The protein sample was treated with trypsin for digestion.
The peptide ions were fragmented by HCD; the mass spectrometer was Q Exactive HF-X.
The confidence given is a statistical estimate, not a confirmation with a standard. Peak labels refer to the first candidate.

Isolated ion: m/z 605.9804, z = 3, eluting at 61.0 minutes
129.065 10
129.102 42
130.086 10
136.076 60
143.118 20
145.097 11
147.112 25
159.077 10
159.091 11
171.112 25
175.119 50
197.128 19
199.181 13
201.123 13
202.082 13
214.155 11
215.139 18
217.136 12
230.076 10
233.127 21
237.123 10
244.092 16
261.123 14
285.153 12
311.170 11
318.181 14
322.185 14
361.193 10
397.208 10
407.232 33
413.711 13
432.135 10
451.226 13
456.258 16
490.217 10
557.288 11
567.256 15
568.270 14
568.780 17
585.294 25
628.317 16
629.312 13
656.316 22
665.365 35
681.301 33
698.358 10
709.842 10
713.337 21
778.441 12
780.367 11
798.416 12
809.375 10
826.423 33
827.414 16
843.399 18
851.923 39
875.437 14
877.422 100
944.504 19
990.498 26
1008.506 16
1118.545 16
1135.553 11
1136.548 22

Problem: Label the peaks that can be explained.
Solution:
147.112  y1
407.232  y3
567.256  y4
681.301  y5
780.367  y6
877.422  y7
990.498  y8
1118.545  y9
628.317  y10^2+
709.842  y11^2+
851.923  y14^2+
171.112  b2
698.358  b6
826.423  b7
413.711  b7^2+
129.102  y1-18
130.086  y1-17
843.399  y14-17^2+
809.375  b7-17
143.118  a2
798.416  a7
197.128  int PV
233.127  int PY-28
261.123  int PY
285.153  int GLN
311.170  int PVN
136.076  Y immonium

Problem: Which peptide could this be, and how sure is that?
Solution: {"LGLNYHQLPVNC[+57.0215]PYK": "99%"}

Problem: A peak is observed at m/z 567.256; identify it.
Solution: The identity of the m/z 567.256 peak is y4: the last 4 residues (CPYK), charge 1+.

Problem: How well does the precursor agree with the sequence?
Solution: The m/z calculates to 605.9785, so the error is +3.1 ppm.